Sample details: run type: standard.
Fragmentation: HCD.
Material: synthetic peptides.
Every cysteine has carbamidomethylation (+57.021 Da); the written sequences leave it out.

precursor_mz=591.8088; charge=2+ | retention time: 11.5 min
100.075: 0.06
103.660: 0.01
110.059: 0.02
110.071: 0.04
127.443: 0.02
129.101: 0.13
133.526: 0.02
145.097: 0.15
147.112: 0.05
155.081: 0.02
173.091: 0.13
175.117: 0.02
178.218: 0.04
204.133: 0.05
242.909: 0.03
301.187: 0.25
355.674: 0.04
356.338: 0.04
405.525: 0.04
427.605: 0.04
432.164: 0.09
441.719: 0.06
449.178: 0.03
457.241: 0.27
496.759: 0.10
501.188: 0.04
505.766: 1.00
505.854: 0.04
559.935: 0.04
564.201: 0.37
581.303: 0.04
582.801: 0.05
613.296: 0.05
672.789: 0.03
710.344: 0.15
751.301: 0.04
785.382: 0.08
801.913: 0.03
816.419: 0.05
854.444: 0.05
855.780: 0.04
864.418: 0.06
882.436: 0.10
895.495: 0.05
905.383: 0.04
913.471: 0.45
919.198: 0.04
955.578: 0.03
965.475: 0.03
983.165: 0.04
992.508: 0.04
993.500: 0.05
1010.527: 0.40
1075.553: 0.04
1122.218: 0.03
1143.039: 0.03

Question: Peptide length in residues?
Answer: Number of residues: 11.

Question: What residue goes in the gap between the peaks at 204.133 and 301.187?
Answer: Here the gap is 97.054, a match for proline (P) with its residue mass of 97.053.

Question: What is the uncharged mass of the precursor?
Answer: With 1.00728 as the proton mass, (m/z − 1.00728) × 2 = 1181.603 Da.

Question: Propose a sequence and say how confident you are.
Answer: ATPPTREEPGK [0.99]

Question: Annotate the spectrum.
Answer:
129.10,y1-H2O
145.10,a2
147.11,y1
155.08,b2-H2O
173.09,b2
204.13,y2
301.19,y3
441.72,b8(2+)
457.24,y8(2+)
496.76,y9-H2O(2+)
505.77,y9(2+)
581.30,internal PPTRE
582.80,p-H2O(2+)
613.30,internal PTREE
710.34,internal PPTREE
816.42,y7
864.42,b8-H2O
882.44,b8
913.47,y8
992.51,y9-H2O
993.50,y9-NH3
1010.53,y9